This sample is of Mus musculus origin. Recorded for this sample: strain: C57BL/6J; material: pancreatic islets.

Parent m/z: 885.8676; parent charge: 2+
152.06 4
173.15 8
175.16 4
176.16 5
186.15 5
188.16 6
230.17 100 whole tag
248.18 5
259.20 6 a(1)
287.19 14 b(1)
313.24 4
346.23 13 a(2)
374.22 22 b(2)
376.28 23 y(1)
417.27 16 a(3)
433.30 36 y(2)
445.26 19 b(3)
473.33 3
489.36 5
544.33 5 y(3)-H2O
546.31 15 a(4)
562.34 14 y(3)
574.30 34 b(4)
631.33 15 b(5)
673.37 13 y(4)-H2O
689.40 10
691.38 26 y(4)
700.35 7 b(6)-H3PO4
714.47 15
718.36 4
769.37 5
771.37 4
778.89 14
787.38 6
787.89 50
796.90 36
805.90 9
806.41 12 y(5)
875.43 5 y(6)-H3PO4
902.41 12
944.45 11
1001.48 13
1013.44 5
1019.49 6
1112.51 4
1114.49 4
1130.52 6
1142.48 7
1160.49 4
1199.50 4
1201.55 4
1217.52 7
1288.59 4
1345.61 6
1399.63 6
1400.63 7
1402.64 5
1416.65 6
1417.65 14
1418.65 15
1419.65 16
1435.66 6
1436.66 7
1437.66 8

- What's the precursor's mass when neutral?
  Applying (m/z − 1.00728) × 2 yields 1769.721 Da.

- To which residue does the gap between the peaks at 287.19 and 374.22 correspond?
  The difference is 87.03, which corresponds to serine (S), residue mass 87.03.

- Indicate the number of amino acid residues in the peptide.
  It has 12 residues.

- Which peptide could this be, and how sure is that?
  (tmt)-GSAEGS(ph)S(ph)DEEGK(tmt) (0.99)

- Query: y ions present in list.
  y1, y2, y3, y4 and y5.

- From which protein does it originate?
  Hepatoma-derived growth factor (Hdgf, P51859), residues 127 to 138.

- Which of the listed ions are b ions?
  b1, b2, b3, b4 and b5.

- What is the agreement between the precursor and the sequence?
  We calculate m/z 885.8655, so the error is +2.4 ppm.